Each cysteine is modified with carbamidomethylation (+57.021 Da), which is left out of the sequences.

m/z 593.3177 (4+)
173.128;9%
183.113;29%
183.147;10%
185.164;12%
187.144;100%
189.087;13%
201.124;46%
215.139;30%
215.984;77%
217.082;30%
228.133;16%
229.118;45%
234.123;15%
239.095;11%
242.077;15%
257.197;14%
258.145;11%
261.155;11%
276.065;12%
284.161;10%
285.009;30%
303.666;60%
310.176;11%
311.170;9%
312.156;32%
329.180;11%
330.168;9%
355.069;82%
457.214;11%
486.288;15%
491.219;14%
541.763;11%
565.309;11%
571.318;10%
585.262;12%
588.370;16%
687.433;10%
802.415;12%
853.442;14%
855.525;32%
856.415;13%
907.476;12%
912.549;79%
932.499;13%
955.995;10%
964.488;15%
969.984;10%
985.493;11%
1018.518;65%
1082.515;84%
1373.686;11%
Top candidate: IDTINFQTVKKPETAVQM[+15.9949]YK
Confidence in the match: moderate
Not ruled out: INTINFQTVKKPETAVQM[+15.9949]YK as its M+1 isotope - very weak
More than one peptide fits the precursor and some of the fragments.
Neutral mass: 2369.242 Da
Peak labels, assuming the first: y2 (310.176) | y3 (457.214) | y4 (585.262) | y7 (856.415) | y9 (1082.515) | y9++ (541.763) | y15++ (907.476) | y16++ (964.488) | b2 (229.118) | b3 (330.168) | y9-CH4SO (1018.518) | y16-CH4SO++ (932.499) | y16-NH3++ (955.995) | b3-H2O (312.156) | a2 (201.124) | int(TIN-H2O) (311.170) | int(TIN) (329.180)

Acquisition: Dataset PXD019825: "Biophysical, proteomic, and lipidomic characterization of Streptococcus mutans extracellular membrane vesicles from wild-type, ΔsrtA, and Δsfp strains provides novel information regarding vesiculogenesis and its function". Derived from Streptococcus mutans serotype C. Proteolysis: trypsin. Data acquired on Q Exactive HF.